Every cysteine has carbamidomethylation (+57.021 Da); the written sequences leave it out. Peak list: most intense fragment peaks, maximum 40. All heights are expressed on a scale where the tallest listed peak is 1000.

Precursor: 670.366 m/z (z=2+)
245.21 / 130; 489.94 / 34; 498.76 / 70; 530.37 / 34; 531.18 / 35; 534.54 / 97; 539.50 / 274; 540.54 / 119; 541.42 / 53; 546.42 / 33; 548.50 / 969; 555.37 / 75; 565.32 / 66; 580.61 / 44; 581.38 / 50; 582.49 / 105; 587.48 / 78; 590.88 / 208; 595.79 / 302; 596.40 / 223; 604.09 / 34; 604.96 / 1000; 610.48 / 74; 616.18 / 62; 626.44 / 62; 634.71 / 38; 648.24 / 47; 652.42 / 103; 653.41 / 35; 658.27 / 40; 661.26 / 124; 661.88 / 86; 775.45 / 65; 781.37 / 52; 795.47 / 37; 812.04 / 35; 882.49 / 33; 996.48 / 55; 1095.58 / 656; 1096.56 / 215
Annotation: 245.21 [y2 +IL] | 775.45 [y7] | 565.32 [b5] | 781.37 [b7 +TD] | 882.49 [b8 +T] | 996.48 [b9 +N] | 498.76 [b9^2+] | 1095.58 [b10 +V] | 548.50 [b10^2+] | 539.50 [b10-H2O^2+] | 595.79 [b11-H2O^2+] | 604.96 [b11^2+ or y11-H2O^2+] | 661.26 [prec-H2O^2+] | 1096.56 [b10 13C]
Leading candidate: IHQSVTDTNVIL (80%); or VQTHISDTNVIL (15%)
The fragments do not clearly separate these candidates.

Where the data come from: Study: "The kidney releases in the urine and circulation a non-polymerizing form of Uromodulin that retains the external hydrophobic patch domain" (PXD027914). Derived from Homo sapiens. The peptides come from proteins digested with chymotrypsin. Fragmentation was carried out by CID. Low-resolution MS/MS; allow 0.5 m/z on fragment masses.